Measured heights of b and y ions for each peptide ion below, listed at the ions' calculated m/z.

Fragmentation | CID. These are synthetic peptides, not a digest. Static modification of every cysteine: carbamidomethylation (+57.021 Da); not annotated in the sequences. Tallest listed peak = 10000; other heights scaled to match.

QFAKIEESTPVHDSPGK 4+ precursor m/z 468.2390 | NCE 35
(147.113, 627) y1 | (151.097, 53) y3++ | (204.134, 343) y2 | (214.106, 75) y6+++ | (238.137, 77) b4++ | (247.129, 114) y7+++ | (252.127, 102) y5++ | (276.134, 1233) b2 | (279.480, 256) y8+++ | (301.187, 870) y3
(313.163, 450) y9+++ | (320.656, 8408) y6++ | (342.173, 305) y10+++ | (347.171, 483) b3 | (359.200, 319) b6++ | (370.190, 677) y7++ | (385.188, 699) y11+++ | (388.219, 2194) y4 | (418.717, 7969) y8++ | (428.202, 1002) y12+++
(456.570, 3611) b12+++ | (469.241, 91) y9++ | (475.266, 281) b4 | (494.912, 1180) b13+++ | (503.246, 5415) y5 | (512.757, 5723) y10++ | (523.923, 1814) b14+++ | (532.274, 10000) y15+++ | (556.274, 553) b15+++ | (566.288, 895) b10++
(575.281, 3511) b16+++ | (577.278, 8921) y11++ | (581.297, 1198) y16+++ | (588.350, 709) b5 | (615.822, 396) b11++ | (640.305, 3020) y6 | (641.799, 2903) y12++ | (684.351, 114) b12++ | (698.341, 695) y13++ | (717.393, 197) b6
(739.373, 211) y7 | (741.865, 137) b13++ | (762.389, 1040) y14++ | (785.381, 150) b14++ | (836.426, 608) y8 | (846.436, 13) b7 | (862.418, 86) b16++ | (933.468, 39) b8 | (937.474, 52) y9 | (1024.506, 41) y10

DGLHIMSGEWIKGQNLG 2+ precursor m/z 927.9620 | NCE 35
(286.140, 136) b3 | (303.166, 236) y3 | (406.192, 304) b8++ | (423.199, 2703) b4 | (431.225, 260) y4 | (458.256, 175) y8++ | (488.246, 598) y5 | (536.283, 4749) b5 | (551.288, 201) y10++ | (563.753, 227) b10++
(616.341, 4922) y6 | (620.295, 389) b11++ | (660.324, 216) y12++ | (667.323, 3188) b6 | (684.342, 545) b12++ | (712.853, 851) b13++ | (729.425, 2449) y7 | (754.355, 3118) b7 | (776.882, 3953) b14++ | (785.396, 5078) y14++
(811.377, 1821) b8 | (833.904, 3730) b15++ | (841.938, 1570) y15++ | (870.448, 6865) y16++ | (890.446, 10000) b16++ | (915.505, 2269) y8 | (940.419, 3062) b9 | (1044.547, 946) y9 | (1101.569, 3079) y10 | (1126.499, 4490) b10
(1188.601, 4500) y11 | (1239.583, 9556) b11 | (1319.641, 7285) y12 | (1367.678, 2964) b12 | (1424.699, 398) b13 | (1432.725, 2322) y13 | (1552.758, 989) b14 | (1569.784, 234) y14 | (1666.801, 10) b15 | (1682.868, 123) y15

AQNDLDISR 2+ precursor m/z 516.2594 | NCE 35
(175.119, 251) y1 | (200.103, 2656) b2 | (262.151, 1694) y2 | (302.177, 18) y5++ | (314.146, 432) b3 | (359.690, 39) y6++ | (375.235, 1270) y3 | (416.712, 181) y7++ | (429.173, 977) b4 | (480.741, 803) y8++
(490.262, 2795) y4 | (542.257, 699) b5 | (603.346, 1959) y5 | (657.284, 679) b6 | (718.373, 1885) y6 | (770.368, 672) b7 | (832.416, 10000) y7 | (857.400, 151) b8 | (960.474, 10) y8

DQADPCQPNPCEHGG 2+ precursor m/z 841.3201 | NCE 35
(244.093, 400) b2 | (270.120, 143) y3 | (315.130, 380) b3 | (399.162, 63) y4 | (430.157, 1919) b4 | (434.174, 4) y8++ | (498.204, 31) y9++ | (527.210, 130) b5 | (559.193, 108) y5 | (578.219, 89) y10++
(626.745, 7109) y11++ | (656.246, 3474) y6 | (684.259, 2681) y12++ | (687.240, 981) b6 | (719.777, 1960) y13++ | (770.289, 489) y7 | (775.293, 457) b13++ | (783.807, 322) y14++ | (803.804, 339) b14++ | (815.299, 5864) b7
(867.341, 10000) y8 | (912.352, 253) b8 | (995.400, 627) y9 | (1026.395, 1971) b9 | (1123.447, 59) b10 | (1155.431, 390) y10 | (1252.483, 8184) y11 | (1283.478, 135) b11 | (1367.510, 1109) y12 | (1412.521, 175) b12
(1438.547, 325) y13 | (1549.579, 3) b13

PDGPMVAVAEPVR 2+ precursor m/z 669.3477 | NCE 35
(213.087, 277) b2 | (270.108, 343) b3 | (274.187, 24) y2 | (367.161, 81) b4 | (371.216, 2520) y7++ | (371.240, 2520) y3 | (486.271, 65) y9++ | (498.202, 630) b5 | (500.283, 2103) y4 | (534.797, 357) y10++
(563.308, 707) y11++ | (571.320, 3977) y5 | (597.270, 3999) b6 | (620.821, 152) y12++ | (670.388, 11) y6 | (741.425, 10000) y7 | (767.376, 1399) b8 | (838.413, 994) b9 | (840.494, 2006) y8 | (967.455, 1295) b10
(971.534, 357) y9 | (1064.508, 19) b11 | (1068.587, 1015) y10 | (1125.609, 1610) y11 | (1163.577, 301) b12 | (1240.635, 432) y12

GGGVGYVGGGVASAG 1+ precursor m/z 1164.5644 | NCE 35
(328.162, 20) b5 | (404.214, 43) y5 | (461.235, 40) y6 | (491.225, 336) b6 | (518.257, 212) y7 | (575.278, 2710) y8 | (590.293, 1194) b7 | (647.315, 426) b8 | (674.347, 2184) y9 | (704.336, 398) b9
(761.358, 986) b10 | (837.410, 694) y10 | (860.426, 4824) b11 | (894.432, 1912) y11 | (931.463, 6055) b12 | (993.500, 443) y12 | (1018.495, 4924) b13 | (1050.521, 1997) y13 | (1089.532, 10000) b14 | (1107.543, 105) y14

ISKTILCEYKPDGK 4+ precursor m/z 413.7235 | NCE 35
(147.113, 47) y1 | (165.113, 4) b3++ | (201.123, 316) b2 | (204.134, 1677) y2 | (208.611, 112) y4++ | (236.462, 13) y6+++ | (272.179, 86) b5++ | (272.658, 86) y5++ | (279.476, 6) y7+++ | (328.721, 336) b6++
(329.218, 336) b3 | (332.820, 479) y8+++ | (354.190, 728) y6++ | (370.515, 468) y9+++ | (408.209, 22) y10+++ | (408.736, 22) b7++ | (412.893, 2) b10+++ | (416.214, 33) y4 | (418.711, 39) y7++ | (430.266, 58) b4
(445.244, 12) b11+++ | (473.257, 250) b8++ | (483.587, 1764) b12+++ | (484.590, 1467) y12+++ | (498.726, 2344) y8++ | (513.601, 10000) y13+++ | (543.350, 388) b5 | (544.309, 154) y5 | (554.789, 56) b9++ | (555.268, 1003) y9++
(611.810, 303) y10++ | (618.836, 40) b10++ | (656.434, 130) b6 | (662.334, 1373) y11++ | (707.372, 63) y6 | (726.382, 13) y12++ | (753.387, 1) b13++ | (816.465, 22) b7 | (836.415, 29) y7 | (945.507, 17) b8
(996.445, 21) y8 | (1108.571, 10) b9 | (1109.530, 14) y9

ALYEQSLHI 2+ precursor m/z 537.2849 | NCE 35
(185.128, 848) b2 | (235.142, 38) y4++ | (269.161, 969) y2 | (299.171, 711) y5++ | (348.192, 1068) b3 | (382.245, 421) y3 | (445.224, 10000) y7++ | (469.277, 1849) y4 | (471.738, 4170) b8++ | (477.234, 876) b4
(501.766, 443) y8++ | (597.336, 1962) y5 | (605.293, 856) b5 | (692.325, 348) b6 | (726.378, 2915) y6 | (805.409, 542) b7 | (889.441, 6562) y7 | (942.468, 770) b8 | (1002.525, 10) y8

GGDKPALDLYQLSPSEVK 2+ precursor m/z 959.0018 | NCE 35
(358.172, 341) b4 | (375.224, 99) y3 | (455.225, 174) b5 | (462.256, 135) y4 | (515.764, 26) b10++ | (526.262, 281) b6 | (559.309, 3245) y5 | (582.319, 219) y10++ | (636.335, 130) b12++ | (639.346, 1255) b7
(639.832, 1255) y11++ | (646.341, 3137) y6 | (679.851, 54) b13++ | (696.374, 144) y12++ | (728.378, 61) b14++ | (754.373, 2328) b8 | (759.425, 2063) y7 | (771.894, 95) b15++ | (780.419, 568) y14++ | (836.415, 230) b16++
(844.467, 3076) y15++ | (867.457, 1283) b9 | (885.949, 540) b17++ | (887.483, 1541) y8 | (901.980, 486) y16++ | (930.491, 948) y17++ | (1030.520, 1534) b10 | (1050.547, 2751) y9 | (1158.579, 1476) b11 | (1163.631, 4456) y10
(1271.663, 3381) b12 | (1278.658, 4041) y11 | (1358.695, 3738) b13 | (1391.742, 1210) y12 | (1455.748, 72) b14 | (1462.779, 912) y13 | (1542.780, 357) b15 | (1559.832, 10000) y14 | (1671.822, 1096) b16 | (1770.891, 458) b17

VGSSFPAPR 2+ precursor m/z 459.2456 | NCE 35
(157.097, 331) b2 | (175.119, 75) y1 | (220.634, 67) y4++ | (244.129, 325) b3 | (272.172, 530) y2 | (294.169, 135) y5++ | (331.161, 392) b4 | (343.209, 444) y3 | (381.201, 577) y7++ | (409.711, 139) y8++
(440.262, 10000) y4 | (478.230, 3101) b5 | (575.282, 139) b6 | (587.330, 1782) y5 | (646.320, 321) b7 | (674.362, 726) y6 | (743.372, 46) b8 | (761.394, 1074) y7 | (818.416, 482) y8

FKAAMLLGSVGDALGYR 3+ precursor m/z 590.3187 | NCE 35
(174.108, 5) b3++ | (175.119, 133) y1 | (198.106, 13) y3++ | (209.626, 9) b4++ | (254.648, 78) y4++ | (275.146, 45) b5++ | (276.171, 359) b2 | (290.166, 83) y5++ | (331.688, 51) b6++ | (338.182, 1051) y2
(347.208, 32) b3 | (376.190, 285) y7++ | (388.230, 453) b7++ | (395.204, 4612) y3 | (416.741, 286) b8++ | (418.245, 167) b4 | (425.725, 690) y8++ | (460.257, 595) b9++ | (469.241, 574) y9++ | (497.751, 1127) y10++
(508.288, 2158) y4 | (509.791, 2178) b10++ | (538.302, 754) b11++ | (549.285, 624) b5 | (554.293, 1039) y11++ | (579.325, 1517) y5 | (595.816, 94) b12++ | (610.835, 228) y12++ | (631.334, 1295) b13++ | (662.369, 1125) b6
(676.356, 311) y13++ | (687.876, 2603) b14++ | (694.352, 1613) y6 | (711.874, 208) y14++ | (716.387, 908) b15++ | (747.393, 338) y15++ | (751.373, 10000) y7 | (775.453, 1050) b7 | (797.919, 729) b16++ | (811.440, 168) y16++
(832.475, 486) b8 | (850.442, 601) y8 | (919.507, 587) b9 | (937.474, 375) y9 | (994.495, 624) y10 | (1018.575, 162) b10 | (1075.597, 75) b11 | (1107.579, 26) y11 | (1190.624, 42) b12 | (1261.661, 56) b13

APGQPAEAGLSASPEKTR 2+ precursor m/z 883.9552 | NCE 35
(276.167, 127) y2 | (354.177, 1328) b4 | (404.262, 657) y3 | (451.230, 210) b5 | (494.775, 59) y9++ | (522.267, 183) b6 | (523.285, 70) y10++ | (533.304, 88) y4 | (558.804, 200) y11++ | (623.325, 280) y12++
(630.357, 2610) y5 | (651.310, 868) b7 | (658.844, 95) y13++ | (707.370, 7183) y14++ | (717.389, 2205) y6 | (722.347, 598) b8 | (771.400, 737) y15++ | (779.368, 159) b9 | (788.426, 1560) y7 | (796.899, 136) b17++
(799.910, 7144) y16++ | (848.437, 2947) y17++ | (875.458, 5205) y8 | (892.452, 199) b10 | (979.484, 215) b11 | (988.542, 1043) y9 | (1045.564, 4702) y10 | (1050.521, 450) b12 | (1116.601, 4600) y11 | (1137.553, 547) b13
(1234.606, 17) b14 | (1245.643, 1691) y12 | (1316.680, 866) y13 | (1363.649, 537) b15 | (1413.733, 10000) y14 | (1491.744, 246) b16 | (1541.792, 157) y15 | (1592.792, 160) b17 | (1598.813, 488) y16

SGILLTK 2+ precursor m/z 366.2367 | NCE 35
(145.061, 1385) b2 | (147.113, 768) y1 | (237.668, 5) y4++ | (248.160, 1525) y2 | (258.145, 3586) b3 | (294.210, 1888) y5++ | (322.721, 130) y6++ | (361.245, 1641) y3 | (371.229, 331) b4 | (474.329, 10000) y4
(484.313, 922) b5 | (585.361, 576) b6 | (587.413, 4800) y5 | (644.434, 1141) y6

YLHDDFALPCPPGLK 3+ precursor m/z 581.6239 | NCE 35
(256.166, 16) y5++ | (260.197, 8) y2 | (277.155, 3) b2 | (317.218, 6) y3 | (336.181, 6) y6++ | (384.707, 10000) y7++ | (414.214, 42) b3 | (414.271, 42) y4 | (431.690, 151) b7++ | (441.249, 501) y8++
(476.768, 56) y9++ | (488.232, 2427) b8++ | (511.324, 525) y5 | (536.759, 120) b9++ | (550.302, 13) y10++ | (607.816, 13) y11++ | (616.774, 367) b10++ | (644.267, 11) b5 | (665.300, 23) b11++ | (665.329, 23) y12++
(671.354, 144) y6 | (713.827, 16) b12++ | (733.858, 26) y13++ | (742.337, 13) b13++ | (768.407, 3621) y7 | (790.401, 13) y14++ | (791.336, 26) b6 | (798.879, 157) b14++ | (862.373, 889) b7 | (881.491, 50) y8
(952.528, 9) y9 | (975.457, 2913) b8 | (1232.541, 7) b10